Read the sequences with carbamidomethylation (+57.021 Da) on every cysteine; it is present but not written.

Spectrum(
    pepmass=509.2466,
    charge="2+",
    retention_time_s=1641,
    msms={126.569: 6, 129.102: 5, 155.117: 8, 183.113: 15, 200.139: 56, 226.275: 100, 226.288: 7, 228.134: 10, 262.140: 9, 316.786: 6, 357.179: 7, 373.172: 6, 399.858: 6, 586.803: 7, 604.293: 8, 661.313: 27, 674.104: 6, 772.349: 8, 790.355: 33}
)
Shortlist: {"NLEGGGVEDK": 0.90}
Mods: none
Elemental formula: C41H68N12O18
Mass error: +1.2 ppm
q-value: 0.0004
Protein's organism: Chlamydomonas reinhardtii
Neutral mass: 1016.479 Da
Stretches of unproven order: N1-L2, G5-E8, D9-K10
Assignments: 129.102 y1-H2O+; 200.139 a2+; 228.134 b2+; 262.140 y2+; 357.179 b3+; 373.172 y3-H2O+; 604.293 y6+; 661.313 y7+; 772.349 y8-H2O+; 790.355 y8+

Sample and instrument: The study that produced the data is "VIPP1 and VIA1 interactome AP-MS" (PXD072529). Species in the dataset: Synechocystis sp. PCC 6803 and Chlamydomonas reinhardtii. Conditions of this sample: extract: co-immunoprecipitation eluate, in-gel trypsin digest. Digest: trypsin. Precursors were fragmented using HCD.